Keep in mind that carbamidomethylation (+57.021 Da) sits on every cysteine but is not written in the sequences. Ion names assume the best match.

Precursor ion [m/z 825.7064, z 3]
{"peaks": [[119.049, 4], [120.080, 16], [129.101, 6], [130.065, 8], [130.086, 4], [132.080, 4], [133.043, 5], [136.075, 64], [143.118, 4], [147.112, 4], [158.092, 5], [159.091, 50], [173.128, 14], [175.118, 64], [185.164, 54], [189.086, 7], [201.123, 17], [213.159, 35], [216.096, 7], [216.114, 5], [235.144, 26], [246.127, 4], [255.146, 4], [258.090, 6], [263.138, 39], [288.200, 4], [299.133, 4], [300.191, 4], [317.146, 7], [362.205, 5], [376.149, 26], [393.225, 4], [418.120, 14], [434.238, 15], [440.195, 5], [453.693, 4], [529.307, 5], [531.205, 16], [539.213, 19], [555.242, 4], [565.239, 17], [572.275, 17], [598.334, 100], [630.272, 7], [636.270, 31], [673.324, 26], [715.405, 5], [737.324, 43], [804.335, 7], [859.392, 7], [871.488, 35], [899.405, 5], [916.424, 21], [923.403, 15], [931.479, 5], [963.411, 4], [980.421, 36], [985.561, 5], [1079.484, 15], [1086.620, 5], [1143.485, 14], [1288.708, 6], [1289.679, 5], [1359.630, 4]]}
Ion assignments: 175.118 (y1 +R), 565.239 (y4 +NM[+15.9949]E), 636.270 (y5 +A), 737.324 (y6 +T), 923.403 (y7 +W), 980.421 (y8 +G), 1143.485 (y9 +Y), 213.159 (b2 +LV), 300.191 (b3 +S), 804.335 (b7), 158.092 (y1-17), 572.275 (y5-64), 673.324 (y6-64), 453.693 (y7-17^2), 916.424 (y8-64), 1079.484 (y9-64), 899.405 (b8-18), 185.164 (a2), 173.128 (internal VT-28), 189.086 (internal TS), 201.123 (internal VT), 216.096 (internal SQ), 258.090 (internal PC), 299.133 (internal TSQ-18), 317.146 (internal TSQ), 418.120 (internal PCC), 531.205 (internal PCCI), 630.272 (internal PCCIV), 133.043 (imm. C(cam)), 136.075 (imm. Y), 159.091 (imm. W)
Proposed peptide: LVSSPCCIVTSQYGWTANM[+15.9949]ER (firm)
Modifications: oxidation on M19; Formula: C104H163N29O35S3; Error: -2.2 ppm; Intensity explained: 61%; Bonds covered: 10 of 20; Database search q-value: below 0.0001; Measured neutral mass: 2474.097 Da; Stretches of unproven order: L1-V2, S4-C7, I8-Q12, N18-E20

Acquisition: The sample under study is from Trichoplax sp. H2. Conditions of this sample: material: whole animals. Digestion of the proteins employed trypsin. The fragmentation method was HCD, and the measurements were made on Q Exactive.